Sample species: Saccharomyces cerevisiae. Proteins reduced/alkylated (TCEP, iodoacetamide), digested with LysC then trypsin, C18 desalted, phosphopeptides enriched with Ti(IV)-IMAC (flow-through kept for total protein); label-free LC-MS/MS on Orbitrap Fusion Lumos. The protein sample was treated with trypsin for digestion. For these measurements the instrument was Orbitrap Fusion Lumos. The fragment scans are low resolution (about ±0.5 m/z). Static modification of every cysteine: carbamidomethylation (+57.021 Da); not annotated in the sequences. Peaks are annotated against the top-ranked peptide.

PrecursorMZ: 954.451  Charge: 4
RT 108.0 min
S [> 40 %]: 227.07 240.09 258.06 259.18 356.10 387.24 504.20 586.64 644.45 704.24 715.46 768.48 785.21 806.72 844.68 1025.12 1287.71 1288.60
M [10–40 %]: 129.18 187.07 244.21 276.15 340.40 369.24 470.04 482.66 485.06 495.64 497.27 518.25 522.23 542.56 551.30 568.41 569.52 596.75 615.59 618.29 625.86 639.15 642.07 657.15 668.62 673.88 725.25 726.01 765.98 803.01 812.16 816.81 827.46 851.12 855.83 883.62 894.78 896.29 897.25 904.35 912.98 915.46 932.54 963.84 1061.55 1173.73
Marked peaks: 276.15 y2 +EK | 504.20 y4 +VE | 704.24 y6 +TV | 932.54 y8 +EV | 1061.55 y9 +E | 1287.71 y11 +PE | 644.45 y11++ | 258.06 b2 +EQ | 485.06 b4 +VK | 551.30 b9++ | 586.64 b10++ +A | 1288.60 y11 M+1
Candidate: EQVKEEEQTAEELEQEQDNVAAPEEEVTVVEEK
Match confidence: 90%
Modifications: none | Formula: C158H252N40O69 | Share of listed intensity explained: 26% | Bond coverage: 10 of 32 | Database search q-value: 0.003 | Organism: Saccharomyces cerevisiae | Order not shown by the fragments: E1-Q2, V3-K4, E5-T9, E11-A22, P23-E24, E26-V27, T28-V29, V30-E31, E32-K33